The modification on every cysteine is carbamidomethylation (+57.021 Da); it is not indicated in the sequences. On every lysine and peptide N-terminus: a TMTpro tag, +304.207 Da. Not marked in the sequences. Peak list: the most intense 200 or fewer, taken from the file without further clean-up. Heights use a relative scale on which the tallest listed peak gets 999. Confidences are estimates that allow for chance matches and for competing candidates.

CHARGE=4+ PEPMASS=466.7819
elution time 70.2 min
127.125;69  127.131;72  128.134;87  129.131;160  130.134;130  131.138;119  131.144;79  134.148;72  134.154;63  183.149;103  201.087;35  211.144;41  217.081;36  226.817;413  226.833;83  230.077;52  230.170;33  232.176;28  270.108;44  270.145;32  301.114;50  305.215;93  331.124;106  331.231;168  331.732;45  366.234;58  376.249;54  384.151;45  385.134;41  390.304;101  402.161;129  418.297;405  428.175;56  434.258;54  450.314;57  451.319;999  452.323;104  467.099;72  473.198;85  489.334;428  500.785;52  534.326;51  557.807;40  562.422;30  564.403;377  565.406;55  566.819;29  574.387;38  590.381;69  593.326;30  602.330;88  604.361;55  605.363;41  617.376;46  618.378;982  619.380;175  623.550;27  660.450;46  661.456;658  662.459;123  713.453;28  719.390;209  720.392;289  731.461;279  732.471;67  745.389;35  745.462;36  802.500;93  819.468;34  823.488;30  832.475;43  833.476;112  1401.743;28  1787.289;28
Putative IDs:
1. IAEIATDNAPIK, probability 0.99
Molecular formula: C71[13C]14H144N16[15N]4O25; Intensity explained: 72%; Protein match: 2-methylcitrate dehydratase (Bd2500, Q6MKA6); Protein's organism: Bdellovibrio bacteriovorus; Measured neutral mass: 1863.098 Da; Residues the ladder does not order: T6-A9
Peaks accounted for:
mz,ion
451.32,y1
564.40,y2
661.46,y3
331.23,y3++
418.30,b1
489.33,b2
618.38,b3
731.46,b4
802.50,b5
713.45,b4-H2O
390.30,a1
590.38,a3
183.15,internal-PI-CO
201.09,internal-AE
211.14,internal-PI
217.08,internal-TD
230.08,internal-DN
301.11,internal-DNA
331.12,internal-TDN
402.16,internal-ATDN
305.22,tag ion
127.13,reporter
127.13,reporter
128.13,reporter
129.13,reporter
130.13,reporter
131.14,reporter
131.14,reporter
134.15,reporter
134.15,reporter
331.73,y3++ 13C
452.32,y1 13C
565.41,y2 13C
619.38,b3 13C
662.46,y3 13C
732.47,b4 13C

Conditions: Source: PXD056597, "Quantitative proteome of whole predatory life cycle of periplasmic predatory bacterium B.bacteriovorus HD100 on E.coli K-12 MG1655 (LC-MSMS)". Sample origin: Bdellovibrio bacteriovorus HD100. Experimental condition: strain: HD100 and K-12 MG1655; material: cell pellet; genotype: wild type; medium: Ca/HEPES buffer. Proteolysis was carried out with trypsin. Measurements were performed with Orbitrap Fusion Lumos as the instrument.